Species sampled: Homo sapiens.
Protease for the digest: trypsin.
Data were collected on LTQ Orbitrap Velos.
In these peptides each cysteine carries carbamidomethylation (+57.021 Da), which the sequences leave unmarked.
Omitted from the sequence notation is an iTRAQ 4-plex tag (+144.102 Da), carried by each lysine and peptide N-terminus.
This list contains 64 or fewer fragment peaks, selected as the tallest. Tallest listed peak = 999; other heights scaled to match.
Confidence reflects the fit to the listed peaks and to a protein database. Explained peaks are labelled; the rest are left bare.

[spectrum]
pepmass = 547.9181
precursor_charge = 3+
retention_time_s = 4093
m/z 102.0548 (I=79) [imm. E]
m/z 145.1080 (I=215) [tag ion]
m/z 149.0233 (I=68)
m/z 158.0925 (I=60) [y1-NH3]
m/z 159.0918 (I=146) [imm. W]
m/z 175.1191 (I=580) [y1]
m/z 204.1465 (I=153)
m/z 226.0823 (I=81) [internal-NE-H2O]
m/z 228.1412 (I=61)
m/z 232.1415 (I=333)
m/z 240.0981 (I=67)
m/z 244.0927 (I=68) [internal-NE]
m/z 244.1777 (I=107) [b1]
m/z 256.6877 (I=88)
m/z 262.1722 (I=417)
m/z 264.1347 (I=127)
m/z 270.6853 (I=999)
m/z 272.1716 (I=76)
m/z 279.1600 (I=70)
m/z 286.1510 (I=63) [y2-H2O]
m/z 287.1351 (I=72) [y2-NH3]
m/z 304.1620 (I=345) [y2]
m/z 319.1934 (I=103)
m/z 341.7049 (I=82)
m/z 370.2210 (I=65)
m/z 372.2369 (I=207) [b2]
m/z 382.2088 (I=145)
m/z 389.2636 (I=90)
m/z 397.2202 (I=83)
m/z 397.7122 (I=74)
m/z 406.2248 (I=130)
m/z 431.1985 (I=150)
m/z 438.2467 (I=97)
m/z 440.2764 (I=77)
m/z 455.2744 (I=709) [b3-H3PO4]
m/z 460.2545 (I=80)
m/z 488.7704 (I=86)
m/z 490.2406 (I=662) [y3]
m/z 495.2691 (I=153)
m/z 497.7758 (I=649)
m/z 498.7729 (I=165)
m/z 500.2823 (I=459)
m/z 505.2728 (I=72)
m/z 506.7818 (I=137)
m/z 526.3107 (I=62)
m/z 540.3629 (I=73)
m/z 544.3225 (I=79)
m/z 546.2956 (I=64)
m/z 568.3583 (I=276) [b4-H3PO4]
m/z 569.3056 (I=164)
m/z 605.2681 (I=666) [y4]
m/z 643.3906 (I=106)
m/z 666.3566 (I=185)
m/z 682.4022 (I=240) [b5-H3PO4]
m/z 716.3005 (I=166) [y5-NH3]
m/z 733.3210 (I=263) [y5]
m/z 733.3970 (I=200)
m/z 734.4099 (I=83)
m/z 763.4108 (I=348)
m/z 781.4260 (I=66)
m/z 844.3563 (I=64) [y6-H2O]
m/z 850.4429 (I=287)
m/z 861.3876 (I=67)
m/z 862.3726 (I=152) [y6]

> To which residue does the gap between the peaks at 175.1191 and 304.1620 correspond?
Gap: 129.0429 | Match: glutamate (E) | Residue mass: 129.0426

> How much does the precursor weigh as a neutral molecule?
Using (m/z − 1.00728) × 3, the mass is 1640.732 Da.

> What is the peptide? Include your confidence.
VQT(+79.97)LNEQDWER - confident, 99%

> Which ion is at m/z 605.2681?
That's y4 at m/z 605.2681, in other words the last 4 residues (DWER), charge 1+.

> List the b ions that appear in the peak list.
b1 and b2.